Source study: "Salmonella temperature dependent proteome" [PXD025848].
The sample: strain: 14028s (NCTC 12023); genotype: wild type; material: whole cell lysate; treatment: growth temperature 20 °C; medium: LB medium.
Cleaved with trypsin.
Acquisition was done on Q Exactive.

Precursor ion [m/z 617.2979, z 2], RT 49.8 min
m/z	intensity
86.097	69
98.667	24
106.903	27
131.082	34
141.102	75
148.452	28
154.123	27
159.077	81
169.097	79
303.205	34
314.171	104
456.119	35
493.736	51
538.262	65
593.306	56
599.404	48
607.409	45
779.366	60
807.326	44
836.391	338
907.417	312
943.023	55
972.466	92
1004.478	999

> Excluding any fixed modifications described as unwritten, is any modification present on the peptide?
No reportable modification.

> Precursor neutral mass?
Result 1232.581 Da; calc: (m/z − 1.00728) × 2.

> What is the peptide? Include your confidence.
  SAAPAGGEAFEAR: 0.99

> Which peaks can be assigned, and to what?
- y10, 1004.478
- y8, 836.391
- y9, 907.417
- b2, 159.077
- internal AP, 169.097
- internal AP-CO, 141.102
- y11^2, 538.262
- y7, 779.366
- y5, 593.306
- y10-H2O^2, 493.736
- a2, 131.082

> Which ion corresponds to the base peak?
You are looking at y10 at m/z 1004.478, which corresponds to the last 10 residues (PAGGEAFEAR), charge 1+.

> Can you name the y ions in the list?
y5, y7, y8, y9, y10 and y11.

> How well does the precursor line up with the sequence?
That is an error of +2.2 ppm, since the calculated m/z is 617.2966.